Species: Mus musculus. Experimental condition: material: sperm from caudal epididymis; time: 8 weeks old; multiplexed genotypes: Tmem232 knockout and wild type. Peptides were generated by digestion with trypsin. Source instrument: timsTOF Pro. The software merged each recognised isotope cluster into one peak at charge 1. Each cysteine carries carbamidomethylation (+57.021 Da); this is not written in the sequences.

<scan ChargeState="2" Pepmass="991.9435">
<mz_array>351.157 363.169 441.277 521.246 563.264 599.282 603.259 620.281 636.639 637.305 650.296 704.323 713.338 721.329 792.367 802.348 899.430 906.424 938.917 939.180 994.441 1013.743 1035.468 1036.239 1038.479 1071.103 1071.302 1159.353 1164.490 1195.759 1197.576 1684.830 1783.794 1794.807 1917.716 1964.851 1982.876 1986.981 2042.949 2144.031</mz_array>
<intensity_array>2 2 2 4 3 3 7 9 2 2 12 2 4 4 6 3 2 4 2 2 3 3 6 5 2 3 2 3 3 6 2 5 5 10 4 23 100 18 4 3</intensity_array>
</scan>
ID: QAYWAQAEENAASTEEGK
How sure: 99%
Runners-up: none in contention
PTMs: none | Calculated mass: 1981.8654 Da | Mass error: +3.6 ppm | Cleavages seen: 10 of 17 | Protein: Protein chibby homolog 2 (Cby2, Q32MG2) | Residues: 262-279 | Precursor neutral mass: 1981.872 Da | Stretches of unproven order: Q1-A2, W4-A5, Q6-A7, T14-K18
What each peak is: 563.264 -> y5, 650.296 -> y6 +S, 721.329 -> y7 +A, 792.367 -> y8 +A, 906.424 -> y9 +N, 1035.468 -> y10 +E, 1164.490 -> y11 +E, 1783.794 -> y16, 363.169 -> b3 +QAY, 620.281 -> b5 +WA, 704.323 -> y7-NH3, 603.259 -> b5-NH3, 802.348 -> b7-NH3, 1982.876 -> precursor